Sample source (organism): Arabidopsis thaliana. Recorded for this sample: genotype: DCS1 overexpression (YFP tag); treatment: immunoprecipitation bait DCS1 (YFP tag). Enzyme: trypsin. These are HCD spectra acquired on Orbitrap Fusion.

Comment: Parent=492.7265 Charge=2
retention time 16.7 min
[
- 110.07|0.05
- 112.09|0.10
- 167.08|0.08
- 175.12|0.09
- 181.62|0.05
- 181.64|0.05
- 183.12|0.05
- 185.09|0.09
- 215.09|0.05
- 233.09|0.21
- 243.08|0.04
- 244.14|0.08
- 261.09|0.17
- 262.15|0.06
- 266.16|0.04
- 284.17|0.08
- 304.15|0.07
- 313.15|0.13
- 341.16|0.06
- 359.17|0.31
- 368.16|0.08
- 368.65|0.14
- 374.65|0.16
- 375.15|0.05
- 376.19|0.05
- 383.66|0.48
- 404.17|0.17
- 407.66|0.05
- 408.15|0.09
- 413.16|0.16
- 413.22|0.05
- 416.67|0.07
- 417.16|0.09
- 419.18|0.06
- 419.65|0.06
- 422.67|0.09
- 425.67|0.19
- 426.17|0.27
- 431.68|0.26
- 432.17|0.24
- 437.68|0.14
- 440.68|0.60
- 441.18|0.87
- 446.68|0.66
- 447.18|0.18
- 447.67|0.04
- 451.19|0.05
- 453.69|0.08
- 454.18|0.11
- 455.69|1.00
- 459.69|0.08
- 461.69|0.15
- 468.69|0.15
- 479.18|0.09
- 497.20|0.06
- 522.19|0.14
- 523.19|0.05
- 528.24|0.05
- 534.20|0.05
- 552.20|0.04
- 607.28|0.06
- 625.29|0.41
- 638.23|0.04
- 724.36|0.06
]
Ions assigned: 284.17 (y(2)+); 413.22 (y(3)+); 528.24 (y(4)+); 625.29 (y(5)+); 313.15 (y(5)++); 724.36 (y(6)+); 261.09 (b(2)+); 266.16 (y(2)-H2O+); 607.28 (y(5)-H2O+); 304.15 (y(5)-H2O++); 243.08 (b(2)-H2O+); 233.09 (a(2)+); 110.07 (imm. H)
Possible sequences: {"EMVPDEHK": "90%"}
Modified residues: none
Theoretical neutral mass: 983.4382 Da
Share of listed intensity explained: 14%
Bonds covered: 5 of 7
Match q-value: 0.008